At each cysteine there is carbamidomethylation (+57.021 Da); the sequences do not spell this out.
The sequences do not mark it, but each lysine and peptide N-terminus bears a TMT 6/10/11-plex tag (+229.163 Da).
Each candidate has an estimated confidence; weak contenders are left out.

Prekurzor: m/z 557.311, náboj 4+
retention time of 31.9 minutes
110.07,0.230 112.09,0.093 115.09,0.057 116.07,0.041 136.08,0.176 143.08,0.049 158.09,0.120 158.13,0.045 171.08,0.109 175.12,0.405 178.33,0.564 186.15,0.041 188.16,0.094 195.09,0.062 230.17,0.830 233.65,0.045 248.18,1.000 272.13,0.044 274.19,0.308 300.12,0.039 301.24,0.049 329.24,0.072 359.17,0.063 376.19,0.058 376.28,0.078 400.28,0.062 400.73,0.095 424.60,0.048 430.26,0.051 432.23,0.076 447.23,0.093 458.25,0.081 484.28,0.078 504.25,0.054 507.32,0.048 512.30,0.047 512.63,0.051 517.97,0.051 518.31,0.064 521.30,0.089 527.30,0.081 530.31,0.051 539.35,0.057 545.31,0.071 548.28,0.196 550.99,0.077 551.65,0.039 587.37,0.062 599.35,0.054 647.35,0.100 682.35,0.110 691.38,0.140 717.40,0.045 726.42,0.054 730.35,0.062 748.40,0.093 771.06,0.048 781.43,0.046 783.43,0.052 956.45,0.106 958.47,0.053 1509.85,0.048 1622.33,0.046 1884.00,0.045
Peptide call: AVREDKGTYTVTASNR
Conf.: 99%
Modified residues: only the fixed ones | Matched intensity: 37% | Cleavages seen: 8 of 15 | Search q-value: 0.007 | Protein: Titin (TTN, Q8WZ42) | Neutral mass: 2225.215 Da
What each peak is:
110.07,0.230 [n/a] 112.09,0.093 [imm. R-NH3] 115.09,0.057 [n/a] 116.07,0.041 [n/a] 136.08,0.176 [imm. Y] 143.08,0.049 [n/a] 158.09,0.120 [y1-NH3] 158.13,0.045 [n/a] 171.08,0.109 [n/a] 175.12,0.405 [y1] 178.33,0.564 [n/a] 186.15,0.041 [n/a] 188.16,0.094 [n/a] 195.09,0.062 [n/a] 230.17,0.830 [tag ion] 233.65,0.045 [n/a] 248.18,1.000 [n/a] 272.13,0.044 [y2-NH3] 274.19,0.308 [n/a] 300.12,0.039 [n/a] 301.24,0.049 [n/a] 329.24,0.072 [n/a] 359.17,0.063 [y3-NH3] 376.19,0.058 [y3] 376.28,0.078 [n/a] 400.28,0.062 [b2] 400.73,0.095 [b5++] 424.60,0.048 [n/a] 430.26,0.051 [n/a] 432.23,0.076 [n/a] 447.23,0.093 [y4] 458.25,0.081 [n/a] 484.28,0.078 [n/a] 504.25,0.054 [n/a] 507.32,0.048 [n/a] 512.30,0.047 [n/a] 512.63,0.051 [n/a] 517.97,0.051 [n/a] 518.31,0.064 [n/a] 521.30,0.089 [n/a] 527.30,0.081 [b10+++] 530.31,0.051 [int DKG] 539.35,0.057 [b3-NH3] 545.31,0.071 [n/a] 548.28,0.196 [y5] 550.99,0.077 [n/a] 551.65,0.039 [n/a] 587.37,0.062 [n/a] 599.35,0.054 [b7-NH3++] 647.35,0.100 [y6] 682.35,0.110 [n/a] 691.38,0.140 [n/a] 717.40,0.045 [n/a] 726.42,0.054 [n/a] 730.35,0.062 [n/a] 748.40,0.093 [y7] 771.06,0.048 [n/a] 781.43,0.046 [b10-H2O++] 783.43,0.052 [b5-NH3] 956.45,0.106 [n/a] 958.47,0.053 [n/a] 1509.85,0.048 [n/a] 1622.33,0.046 [n/a] 1884.00,0.045 [n/a]

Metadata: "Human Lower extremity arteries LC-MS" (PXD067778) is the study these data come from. Species sampled: Homo sapiens. Protease: trypsin. Tandem mass spectra were obtained on TripleTOF 5600 by means of HCD fragmentation.